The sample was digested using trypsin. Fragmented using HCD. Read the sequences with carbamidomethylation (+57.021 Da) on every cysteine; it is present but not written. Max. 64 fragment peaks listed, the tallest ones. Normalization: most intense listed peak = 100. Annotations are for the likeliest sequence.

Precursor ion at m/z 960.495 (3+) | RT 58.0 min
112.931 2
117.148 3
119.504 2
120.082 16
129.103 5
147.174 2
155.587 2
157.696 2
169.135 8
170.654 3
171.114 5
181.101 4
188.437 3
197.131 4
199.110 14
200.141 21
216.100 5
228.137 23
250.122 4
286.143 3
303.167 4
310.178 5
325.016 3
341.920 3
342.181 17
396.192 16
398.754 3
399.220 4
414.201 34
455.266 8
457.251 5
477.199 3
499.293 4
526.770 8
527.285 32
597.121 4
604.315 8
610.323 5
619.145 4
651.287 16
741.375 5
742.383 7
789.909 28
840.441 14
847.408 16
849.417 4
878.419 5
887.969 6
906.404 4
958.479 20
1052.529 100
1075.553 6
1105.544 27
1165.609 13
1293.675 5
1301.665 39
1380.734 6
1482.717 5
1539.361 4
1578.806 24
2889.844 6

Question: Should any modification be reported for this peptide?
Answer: No.

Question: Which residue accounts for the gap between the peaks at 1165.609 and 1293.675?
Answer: They sit 128.066 apart, and that matches glutamine (Q) (residue mass 128.059).

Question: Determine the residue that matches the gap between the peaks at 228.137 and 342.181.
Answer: Spacing 114.044 -> asparagine (N), residue mass 114.043.

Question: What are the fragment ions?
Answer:
- 310.178: y2
- 457.251: y3
- 604.315: y4
- 741.375: y5
- 840.441: y6
- 1052.529: y8
- 526.770: y8 2+
- 1165.609: y9
- 1293.675: y10
- 1578.806: y13
- 789.909: y13 2+
- 887.969: y15 2+
- 228.137: b2
- 342.181: b3
- 455.266: b4
- 958.479: b8
- 1105.544: b9
- 1301.665: b11
- 129.103: y1-H2O
- 849.417: b15-NH3 2+
- 200.141: a2
- 169.135: int(PV-CO)
- 171.114: int(PT-CO)
- 181.101: int(PT-H2O)
- 197.131: int(PV)
- 199.110: int(PT)
- 216.100: int(SQ)
- 286.143: int(PTS)
- 414.201: int(PTSQ)
- 527.285: int(PTSQI)
- 610.323: int(PVPTSQ)
- 120.082: F immonium

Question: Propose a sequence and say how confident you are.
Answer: NINIKEDMFPVPTSQIPDVHFFYK (high)